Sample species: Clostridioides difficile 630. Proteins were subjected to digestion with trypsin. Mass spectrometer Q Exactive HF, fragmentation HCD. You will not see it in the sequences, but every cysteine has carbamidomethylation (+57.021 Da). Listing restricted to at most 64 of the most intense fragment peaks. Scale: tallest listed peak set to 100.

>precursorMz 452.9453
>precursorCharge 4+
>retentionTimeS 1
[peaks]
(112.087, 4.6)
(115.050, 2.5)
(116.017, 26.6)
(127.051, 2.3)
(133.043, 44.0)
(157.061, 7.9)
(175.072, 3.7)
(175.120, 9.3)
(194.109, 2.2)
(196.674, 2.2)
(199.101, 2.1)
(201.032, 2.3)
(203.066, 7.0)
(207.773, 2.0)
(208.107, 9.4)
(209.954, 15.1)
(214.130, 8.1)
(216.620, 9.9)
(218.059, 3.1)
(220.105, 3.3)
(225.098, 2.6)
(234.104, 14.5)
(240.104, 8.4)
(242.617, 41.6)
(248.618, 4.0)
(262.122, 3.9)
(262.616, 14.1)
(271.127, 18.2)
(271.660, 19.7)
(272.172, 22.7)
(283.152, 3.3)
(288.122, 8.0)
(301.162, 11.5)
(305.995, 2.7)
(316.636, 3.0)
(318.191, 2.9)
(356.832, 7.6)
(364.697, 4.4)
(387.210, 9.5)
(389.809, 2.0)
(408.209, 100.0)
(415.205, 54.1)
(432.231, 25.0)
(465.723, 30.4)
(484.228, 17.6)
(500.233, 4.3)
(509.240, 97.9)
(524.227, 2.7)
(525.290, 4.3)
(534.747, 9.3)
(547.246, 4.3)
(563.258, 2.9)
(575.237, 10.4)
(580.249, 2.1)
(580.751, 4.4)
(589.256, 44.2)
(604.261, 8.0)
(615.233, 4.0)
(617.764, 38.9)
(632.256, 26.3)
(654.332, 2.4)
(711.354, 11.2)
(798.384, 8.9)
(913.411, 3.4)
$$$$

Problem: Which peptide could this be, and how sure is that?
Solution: RGSNCGCSDSGENRPR - 99%

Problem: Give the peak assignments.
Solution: 175.120 is y1; 272.172 is y2; 271.660 is y4++; 364.697 is y6++; 408.209 is y7++; 465.723 is y8++; 509.240 is y9++; 589.256 is y10++; 617.764 is y11++; 214.130 is b2; 301.162 is b3; 415.205 is b4; 208.107 is b4++; 575.237 is b5; 288.122 is b5++; 632.256 is b6; 316.636 is b6++; 525.290 is y4-NH3; 654.332 is y5-NH3; 711.354 is y6-NH3; 798.384 is y7-NH3; 913.411 is y8-NH3; 500.233 is y9-H2O++; 580.249 is y10-H2O++; 283.152 is b3-H2O; 199.101 is b4-H2O++; 615.233 is b6-NH3; 387.210 is a4; 604.261 is a6; 175.072 is int(SD-CO); 203.066 is int(SD); 218.059 is int(CG); 112.087 is imm. R-NH3; 133.043 is imm. C(cam)

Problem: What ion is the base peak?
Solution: The peak at m/z 408.209 is the ion y7++, which here means the last 7 residues (SGENRPR), charge 2+.

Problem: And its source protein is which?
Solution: Uncharacterized protein (CD630_15810, Q186D6), residues 41 to 56.